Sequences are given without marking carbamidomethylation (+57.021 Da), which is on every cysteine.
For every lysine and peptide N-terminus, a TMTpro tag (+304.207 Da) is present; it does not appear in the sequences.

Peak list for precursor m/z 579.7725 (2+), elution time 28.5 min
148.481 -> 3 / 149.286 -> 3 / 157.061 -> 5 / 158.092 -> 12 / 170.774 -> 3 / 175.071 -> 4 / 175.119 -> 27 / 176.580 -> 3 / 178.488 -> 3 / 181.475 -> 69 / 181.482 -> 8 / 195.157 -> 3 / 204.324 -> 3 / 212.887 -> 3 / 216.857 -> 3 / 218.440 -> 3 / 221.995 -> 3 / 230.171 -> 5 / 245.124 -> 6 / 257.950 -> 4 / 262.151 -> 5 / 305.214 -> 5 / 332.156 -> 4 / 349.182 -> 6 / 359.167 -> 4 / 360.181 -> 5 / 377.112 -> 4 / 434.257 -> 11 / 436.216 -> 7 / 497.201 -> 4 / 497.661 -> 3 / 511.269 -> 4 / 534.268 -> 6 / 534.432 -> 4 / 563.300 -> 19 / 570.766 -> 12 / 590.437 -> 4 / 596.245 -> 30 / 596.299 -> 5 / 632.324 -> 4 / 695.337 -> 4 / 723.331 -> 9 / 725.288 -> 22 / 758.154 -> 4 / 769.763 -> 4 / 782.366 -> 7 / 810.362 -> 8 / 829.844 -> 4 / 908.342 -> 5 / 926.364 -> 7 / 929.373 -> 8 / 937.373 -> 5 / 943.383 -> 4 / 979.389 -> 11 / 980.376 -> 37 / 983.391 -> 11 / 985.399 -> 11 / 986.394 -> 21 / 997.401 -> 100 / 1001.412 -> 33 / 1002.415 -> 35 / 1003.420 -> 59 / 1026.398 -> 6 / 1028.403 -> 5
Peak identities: 175.119 y1, 262.151 y2, 349.182 y3, 436.216 y4, 596.245 y5, 725.288 y6, 434.257 b1, 563.300 b2, 723.331 b3, 810.362 b4, 158.092 y1-17, 245.124 y2-17, 332.156 y3-17, 695.337 a3, 782.366 a4, 570.766 prec-18(2+), 377.112 int. ECS, 305.214 intact tag
Plausible peptides:
1) EECSSSR - 99%
Modified residues: only the fixed ones; Theoretical neutral mass: 1157.5307 Da; Explained intensity: 27%; From protein: Protein deacetylase HDAC6 (Hdac6, Q9Z2V5)

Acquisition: Organisms in this study: Homo sapiens and Mus musculus. Experimental condition: run type: fraction series; material: hippocampus; tmt channels: wild type and Crbn knockout mice (4 each); fraction: 10. The peptides result from digestion with trypsin. Acquisition: HCD on Orbitrap Eclipse.